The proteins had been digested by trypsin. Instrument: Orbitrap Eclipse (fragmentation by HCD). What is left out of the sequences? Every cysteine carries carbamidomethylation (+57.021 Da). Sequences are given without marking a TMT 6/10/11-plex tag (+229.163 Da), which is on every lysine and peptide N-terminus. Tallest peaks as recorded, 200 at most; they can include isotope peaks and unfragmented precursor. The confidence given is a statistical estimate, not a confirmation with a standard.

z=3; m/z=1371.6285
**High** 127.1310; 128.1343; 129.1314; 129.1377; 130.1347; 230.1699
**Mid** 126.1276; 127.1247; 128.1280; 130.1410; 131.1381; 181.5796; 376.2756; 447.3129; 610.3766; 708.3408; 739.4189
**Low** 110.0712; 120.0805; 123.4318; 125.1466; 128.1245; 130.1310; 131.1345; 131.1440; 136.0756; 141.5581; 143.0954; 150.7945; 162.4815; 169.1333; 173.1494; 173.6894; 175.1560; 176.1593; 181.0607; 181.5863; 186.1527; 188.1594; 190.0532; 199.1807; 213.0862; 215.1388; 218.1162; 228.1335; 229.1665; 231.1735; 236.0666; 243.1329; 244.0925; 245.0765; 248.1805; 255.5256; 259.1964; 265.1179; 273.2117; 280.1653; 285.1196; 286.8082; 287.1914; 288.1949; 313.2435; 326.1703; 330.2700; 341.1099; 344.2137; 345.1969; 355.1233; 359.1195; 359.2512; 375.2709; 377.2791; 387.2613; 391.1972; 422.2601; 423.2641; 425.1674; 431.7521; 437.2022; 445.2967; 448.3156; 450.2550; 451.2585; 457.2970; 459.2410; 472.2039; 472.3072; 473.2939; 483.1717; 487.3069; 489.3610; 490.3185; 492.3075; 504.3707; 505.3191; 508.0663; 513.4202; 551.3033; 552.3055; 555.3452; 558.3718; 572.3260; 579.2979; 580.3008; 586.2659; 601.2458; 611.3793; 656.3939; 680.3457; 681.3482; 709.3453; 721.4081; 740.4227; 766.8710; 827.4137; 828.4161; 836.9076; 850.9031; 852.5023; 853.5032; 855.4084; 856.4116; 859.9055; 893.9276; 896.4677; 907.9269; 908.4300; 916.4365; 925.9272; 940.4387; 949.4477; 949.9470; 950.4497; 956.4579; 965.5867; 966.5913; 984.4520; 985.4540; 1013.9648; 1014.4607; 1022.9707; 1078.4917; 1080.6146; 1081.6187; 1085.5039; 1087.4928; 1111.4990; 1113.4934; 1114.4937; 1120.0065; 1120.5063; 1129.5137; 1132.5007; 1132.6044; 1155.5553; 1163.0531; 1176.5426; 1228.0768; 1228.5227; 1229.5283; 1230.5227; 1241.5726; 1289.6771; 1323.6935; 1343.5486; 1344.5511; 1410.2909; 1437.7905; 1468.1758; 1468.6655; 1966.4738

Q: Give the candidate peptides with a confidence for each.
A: GYEEFEEDDKNT[+79.9663]EET[+79.9663]LEINEDLIEYAK (99%)

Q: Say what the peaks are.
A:
m/z 120.08: imm F
m/z 126.13: reporter
m/z 127.12: reporter
m/z 127.13: reporter
m/z 128.12: reporter
m/z 128.13: reporter
m/z 128.13: reporter
m/z 129.13: reporter
m/z 129.14: reporter
m/z 130.13: reporter
m/z 130.13: reporter
m/z 130.14: reporter
m/z 131.13: reporter
m/z 131.14: reporter
m/z 131.14: reporter
m/z 136.08: imm Y
m/z 215.14: int. LE-CO
m/z 228.13: int. IN
m/z 230.17: cleaved tag
m/z 231.17: cleaved tag M+1
m/z 243.13: int. LE
m/z 244.09: int. NE
m/z 245.08: int. ED
m/z 259.20: a1
m/z 287.19: b1
m/z 288.19: b1 M+1
m/z 341.11: int. NED-H2O
m/z 359.12: int. NED
m/z 359.25: y1-NH3
m/z 376.28: y1
m/z 377.28: y1 M+1
m/z 422.26: a2
m/z 423.26: a2 M+1
m/z 445.30: int. DK-CO
m/z 447.31: y2
m/z 448.32: y2 M+1
m/z 450.26: b2
m/z 451.26: b2 M+1
m/z 472.20: int. INED
m/z 472.31: int. KN
m/z 473.29: int. DK
m/z 551.30: a3
m/z 552.31: a3 M+1
m/z 579.30: b3
m/z 580.30: b3 M+1
m/z 610.38: y3
m/z 611.38: y3 M+1
m/z 680.35: a4
m/z 681.35: a4 M+1
m/z 708.34: b4
m/z 709.35: b4 M+1
m/z 721.41: y4-H2O
m/z 739.42: y4
m/z 740.42: y4 M+1
m/z 827.41: a5
m/z 828.42: a5 M+1
m/z 850.90: b10^2
m/z 852.50: y5
m/z 853.50: y5 M+1
m/z 855.41: b5
m/z 856.41: b5 M+1
m/z 907.93: b11^2
m/z 908.43: b11^2 M+1
m/z 949.45: b12-H3PO4^2
m/z 949.95: b12-H3PO4^2 M+1
m/z 950.45: b12-H3PO4^2 M+2
m/z 956.46: a6
m/z 965.59: y6
m/z 966.59: y6 M+1
m/z 984.45: b6
m/z 985.45: b6 M+1
m/z 1013.96: b13-H3PO4^2
m/z 1014.46: b13-H3PO4^2 M+1
m/z 1078.49: b14-H3PO4^2
m/z 1080.61: y7
m/z 1081.62: y7 M+1
m/z 1085.50: a7
m/z 1113.49: b7
m/z 1114.49: b7 M+1
m/z 1228.52: b8
m/z 1229.53: b8 M+1
m/z 1230.52: b8 M+2
m/z 1323.69: y9
m/z 1343.55: b9
m/z 1344.55: b9 M+1

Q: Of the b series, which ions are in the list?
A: b1, b2, b3, b4, b5, b6, b7, b8, b9, b10 and b11.